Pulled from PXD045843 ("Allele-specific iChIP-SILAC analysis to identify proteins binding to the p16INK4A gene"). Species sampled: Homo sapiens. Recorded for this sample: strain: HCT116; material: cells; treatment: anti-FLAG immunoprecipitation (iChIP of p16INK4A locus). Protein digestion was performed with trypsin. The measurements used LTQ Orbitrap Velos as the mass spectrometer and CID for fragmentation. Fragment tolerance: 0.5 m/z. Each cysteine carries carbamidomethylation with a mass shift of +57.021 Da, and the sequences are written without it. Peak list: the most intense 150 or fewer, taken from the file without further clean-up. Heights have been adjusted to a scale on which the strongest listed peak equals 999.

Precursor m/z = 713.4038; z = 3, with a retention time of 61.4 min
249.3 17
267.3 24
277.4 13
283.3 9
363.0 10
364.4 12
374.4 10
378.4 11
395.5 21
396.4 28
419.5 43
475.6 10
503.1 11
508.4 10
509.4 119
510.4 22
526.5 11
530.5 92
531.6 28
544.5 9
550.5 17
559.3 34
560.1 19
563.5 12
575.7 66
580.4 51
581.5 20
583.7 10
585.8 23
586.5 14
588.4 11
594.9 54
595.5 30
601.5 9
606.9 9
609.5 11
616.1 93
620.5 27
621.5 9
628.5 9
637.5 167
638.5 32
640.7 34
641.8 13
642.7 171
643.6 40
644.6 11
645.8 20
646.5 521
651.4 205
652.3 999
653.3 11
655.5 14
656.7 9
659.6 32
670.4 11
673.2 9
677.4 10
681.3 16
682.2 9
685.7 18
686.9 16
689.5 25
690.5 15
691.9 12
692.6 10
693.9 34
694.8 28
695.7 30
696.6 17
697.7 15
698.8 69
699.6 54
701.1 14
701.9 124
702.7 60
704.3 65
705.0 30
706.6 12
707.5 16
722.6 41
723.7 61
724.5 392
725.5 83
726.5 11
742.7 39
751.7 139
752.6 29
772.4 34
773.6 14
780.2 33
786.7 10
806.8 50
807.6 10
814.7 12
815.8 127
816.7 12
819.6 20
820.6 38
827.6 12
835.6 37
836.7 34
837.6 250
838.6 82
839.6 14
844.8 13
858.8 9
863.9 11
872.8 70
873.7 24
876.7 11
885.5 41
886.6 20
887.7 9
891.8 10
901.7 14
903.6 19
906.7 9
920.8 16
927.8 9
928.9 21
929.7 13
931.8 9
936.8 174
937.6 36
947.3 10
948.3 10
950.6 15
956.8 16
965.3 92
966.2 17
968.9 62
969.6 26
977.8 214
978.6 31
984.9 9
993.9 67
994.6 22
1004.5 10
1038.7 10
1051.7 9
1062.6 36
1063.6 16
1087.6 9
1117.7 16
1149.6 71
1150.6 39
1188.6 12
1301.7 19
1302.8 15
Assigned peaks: y3 +GGK[+6.0201] = 267.3; y4 +Q = 395.5; y5 +N = 509.4; y6 +Q = 637.5; y7 +S = 724.5; y8 +L = 837.6; y14 2+ = 780.2; y18 2+ = 977.8; y18 3+ = 652.3; b6 = 580.4; b12 2+ = 651.4; b14 2+ +LS = 751.7; b15 2+ +Q = 815.8; b16 2+ +N = 872.8; b17 2+ +Q = 936.8; b18 2+ +G = 965.3; y8-NH3 = 820.6; b12-H2O 2+ = 642.7; y5 13C = 510.4; b6 13C = 581.5; y6 13C = 638.5; y7 13C = 725.5; y8 13C = 838.6
Peptide candidates:
* ALPGQLK[+6.0201]PFETLLSQNQGGK[+6.0201] | 99%
PTMs: a heavy SILAC label on K7 and a heavy SILAC label on K20
Calculated mass: 2137.1934 Da
Backbone bonds with an ion: 9 of 19
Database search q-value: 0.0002
From protein: Glutathione S-transferase P (GSTP1, P09211)
Protein positions: 122-141
Precursor neutral mass: 2137.190 Da
Residues whose order the peaks leave open: A1-L2, P3-L6, K7-L12, G19-K20